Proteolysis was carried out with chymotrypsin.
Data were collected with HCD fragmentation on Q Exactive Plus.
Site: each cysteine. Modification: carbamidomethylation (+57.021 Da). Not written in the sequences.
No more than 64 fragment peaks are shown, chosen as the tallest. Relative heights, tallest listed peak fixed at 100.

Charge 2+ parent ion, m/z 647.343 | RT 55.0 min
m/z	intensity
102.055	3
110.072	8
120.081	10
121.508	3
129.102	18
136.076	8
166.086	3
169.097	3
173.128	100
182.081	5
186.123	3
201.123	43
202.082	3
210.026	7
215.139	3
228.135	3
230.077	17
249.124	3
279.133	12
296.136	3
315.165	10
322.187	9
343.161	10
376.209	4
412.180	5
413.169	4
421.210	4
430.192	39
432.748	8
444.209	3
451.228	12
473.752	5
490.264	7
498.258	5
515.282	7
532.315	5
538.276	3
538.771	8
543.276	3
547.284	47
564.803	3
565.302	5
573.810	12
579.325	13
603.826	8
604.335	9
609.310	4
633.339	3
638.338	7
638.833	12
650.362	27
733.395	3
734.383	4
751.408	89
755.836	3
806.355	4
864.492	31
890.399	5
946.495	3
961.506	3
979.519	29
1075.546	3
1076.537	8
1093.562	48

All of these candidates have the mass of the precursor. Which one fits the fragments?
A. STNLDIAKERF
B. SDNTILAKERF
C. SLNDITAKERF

C; SLNDITAKERF. b and y ions matched to peaks: 7 for A, 7 for B and 19 for C.

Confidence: firm
Marked peaks:
Imm-E 102.055
Imm-F 120.081
y1 166.086
a2 173.128
b2 201.123
int ND-CO 202.082
int IT 215.139
int LN 228.135
int ND 230.077
b3 315.165
y2 322.187
int LND 343.161
y6(2+) 376.209
b4-H2O 412.180
b4-NH3 413.169
b4 430.192
y7(2+) 432.748
int NDIT 444.209
y3 451.228
y8(2+) 490.264
a5 515.282
y9-H2O(2+) 538.276
y9-NH3(2+) 538.771
b5 543.276
y9(2+) 547.284
b10(2+) 564.803
y4 579.325
y10(2+) 603.826
y5-NH3 633.339
parent-H2O(2+) 638.338
parent-NH3(2+) 638.833
y5 650.362
y6-H2O 733.395
y6-NH3 734.383
y6 751.408
y7 864.492
y8-H2O 961.506
y8 979.519
y9-H2O 1075.546
y9-NH3 1076.537
y9 1093.562